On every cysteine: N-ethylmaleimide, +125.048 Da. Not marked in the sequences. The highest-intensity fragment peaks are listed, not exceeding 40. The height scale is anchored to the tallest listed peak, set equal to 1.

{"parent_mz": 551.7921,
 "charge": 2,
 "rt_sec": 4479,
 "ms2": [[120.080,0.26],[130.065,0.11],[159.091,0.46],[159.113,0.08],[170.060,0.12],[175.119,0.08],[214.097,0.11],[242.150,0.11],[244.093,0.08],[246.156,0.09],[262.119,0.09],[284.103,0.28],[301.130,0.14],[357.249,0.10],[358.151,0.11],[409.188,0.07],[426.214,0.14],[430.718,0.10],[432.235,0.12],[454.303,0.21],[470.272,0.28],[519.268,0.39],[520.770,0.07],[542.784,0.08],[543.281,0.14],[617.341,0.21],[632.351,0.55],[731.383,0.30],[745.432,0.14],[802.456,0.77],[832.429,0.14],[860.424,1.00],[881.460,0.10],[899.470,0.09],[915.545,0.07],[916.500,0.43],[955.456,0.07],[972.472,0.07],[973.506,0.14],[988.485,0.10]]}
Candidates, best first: {"WNGLLSWAR": "99%"}
Modifications: none
Chemical formula: C52H75N15O12
Precursor mass error: -2.1 ppm
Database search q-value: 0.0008
Precursor neutral mass: 1101.570 Da
Peak labels: 159.091 immonium W; 175.119 y1; 246.156 y2; 284.103 b2-NH3; 301.130 b2; 358.151 b3; 432.235 y3; 519.268 y4; 542.784 precursor-H2O++; 543.281 precursor-NH3++; 632.351 y5; 745.432 y6; 802.456 y7; 899.470 y8-NH3; 916.500 y8

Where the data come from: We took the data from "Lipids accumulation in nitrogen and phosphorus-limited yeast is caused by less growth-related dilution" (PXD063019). Organisms in this study: Yarrowia lipolytica and Rhodotorula toruloides. Sample details: strain: IFO0880; material: cells; method: label-free data-dependent acquisition, Orbitrap Fusion Lumos. The digesting enzyme was trypsin. Peptide fragmentation: HCD.